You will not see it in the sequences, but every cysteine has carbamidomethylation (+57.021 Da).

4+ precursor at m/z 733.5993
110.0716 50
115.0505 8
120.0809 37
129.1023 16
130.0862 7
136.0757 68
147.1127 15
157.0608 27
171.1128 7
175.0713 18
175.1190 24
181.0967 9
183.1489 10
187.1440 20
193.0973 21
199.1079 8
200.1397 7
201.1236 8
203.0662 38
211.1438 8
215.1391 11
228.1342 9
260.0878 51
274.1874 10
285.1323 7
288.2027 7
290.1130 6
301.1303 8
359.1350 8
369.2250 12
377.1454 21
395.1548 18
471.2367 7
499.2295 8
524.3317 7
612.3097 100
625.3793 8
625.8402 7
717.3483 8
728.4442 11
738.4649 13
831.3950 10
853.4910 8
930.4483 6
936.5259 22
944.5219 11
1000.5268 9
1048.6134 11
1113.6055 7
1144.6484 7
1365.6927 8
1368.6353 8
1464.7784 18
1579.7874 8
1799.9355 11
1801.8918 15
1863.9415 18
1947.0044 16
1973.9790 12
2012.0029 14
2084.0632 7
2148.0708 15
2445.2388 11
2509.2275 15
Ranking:
1. SDGYPTYHFANVVDDHLM(ox)DITHVLR (prob. 99%)
Formula: C130H191N35O41S; Theoretical neutral mass: 2930.3657 Da; Mass error: +0.8 ppm; Intensity explained: 56%; Bonds covered: 16 of 24; Neutral mass: 2930.368 Da
Annotated peaks:
* 110.0716 = H immonium
* 120.0809 = F immonium
* 136.0757 = Y immonium
* 171.1128 = internal PT-CO
* 175.0713 = a2
* 175.1190 = y1
* 181.0967 = internal PT-H2O
* 187.1440 = internal IT-CO
* 199.1079 = internal PT
* 203.0662 = b2
* 215.1391 = internal IT
* 260.0878 = b3
* 285.1323 = internal HF
* 288.2027 = y2
* 301.1303 = internal YH
* 499.2295 = internal PTYH
* 524.3317 = y4
* 625.3793 = y5
* 625.8402 = y10^2
* 738.4649 = y6
* 853.4910 = y7
* 936.5259 = y8-CH4SO
* 1000.5268 = y8
* 1113.6055 = y9
* 1365.6927 = y11
* 1579.7874 = y13
* 1799.9355 = y16-CH4SO
* 1863.9415 = y16
* 1947.0044 = y17-CH4SO
* 2084.0632 = y18-CH4SO
* 2148.0708 = y18
* 2445.2388 = y21-CH4SO
* 2509.2275 = y21

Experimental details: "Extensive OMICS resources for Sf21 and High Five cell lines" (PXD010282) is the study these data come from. Species in the dataset: Spodoptera frugiperda and Trichoplusia ni. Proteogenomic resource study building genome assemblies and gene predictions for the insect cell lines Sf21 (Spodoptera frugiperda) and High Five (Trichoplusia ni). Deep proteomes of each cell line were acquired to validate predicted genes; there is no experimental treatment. Cell pellets lysed by sonication in RapiGest, reduced/alkylated, TCA precipitated, LysC/trypsin digested, HLB desalted, offline high-pH RP fractionation into 10 pooled fractions; nanoLC-MS/MS DDA HCD on Orbitrap Fusion Lumos. Recorded for this sample: strain: Sf21; material: cells; extract: tryptic peptides, high pH reversed-phase prefractionated; method: MaxQuant Andromeda peak list, HCD FTMS. Digestion: trypsin. Fragment peaks have been charge-reduced to 1+ wherever their charge could be determined.